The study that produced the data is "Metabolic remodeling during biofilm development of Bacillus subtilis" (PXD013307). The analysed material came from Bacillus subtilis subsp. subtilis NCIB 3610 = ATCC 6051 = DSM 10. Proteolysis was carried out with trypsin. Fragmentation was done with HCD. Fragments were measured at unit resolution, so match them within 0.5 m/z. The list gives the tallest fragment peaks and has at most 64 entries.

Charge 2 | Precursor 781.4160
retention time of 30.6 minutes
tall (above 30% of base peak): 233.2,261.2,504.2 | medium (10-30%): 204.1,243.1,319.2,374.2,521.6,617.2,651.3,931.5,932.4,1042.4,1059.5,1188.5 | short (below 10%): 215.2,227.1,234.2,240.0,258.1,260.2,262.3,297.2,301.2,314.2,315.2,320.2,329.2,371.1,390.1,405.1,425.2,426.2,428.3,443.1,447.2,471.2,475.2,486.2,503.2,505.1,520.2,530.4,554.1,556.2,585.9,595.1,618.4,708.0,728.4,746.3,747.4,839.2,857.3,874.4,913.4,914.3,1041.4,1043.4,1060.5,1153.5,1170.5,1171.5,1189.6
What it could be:
1. FIIEQGQEIGKDGK (prob. 99%)
Formula: C69H112N18O23 | Error: +1.7 ppm | Matched intensity: 76% | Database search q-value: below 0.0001 | Protein match: Uncharacterized isomerase YfhB (yfhB, O31570) | Location: 250-263 | Taxon: Bacillus subtilis | Residues whose order the peaks leave open: G13-K14
Assigned peaks: 204.1 -> y2 | 233.2 -> a2 | 243.1 -> b2-H2O | 261.2 -> b2 | 301.2 -> y3-H2O | 319.2 -> y3 | 374.2 -> b3 | 447.2 -> y4 | 475.2 -> a4 | 503.2 -> b4 | 504.2 -> y5 | 505.1 -> y5 isotope | 530.4 -> y10++ | 585.9 -> y11-H2O++ | 617.2 -> y6 | 618.4 -> y6 isotope | 651.3 -> y12++ | 708.0 -> y13++ | 728.4 -> y7-H2O | 746.3 -> y7 | 747.4 -> y7 isotope | 874.4 -> y8 | 913.4 -> y9-H2O | 914.3 -> y9-H2O isotope | 931.5 -> y9 | 932.4 -> y9 isotope | 1042.4 -> y10-NH3 | 1043.4 -> y10-NH3 isotope | 1059.5 -> y10 | 1060.5 -> y10 isotope | 1170.5 -> y11-H2O | 1188.5 -> y11 | 1189.6 -> y11 isotope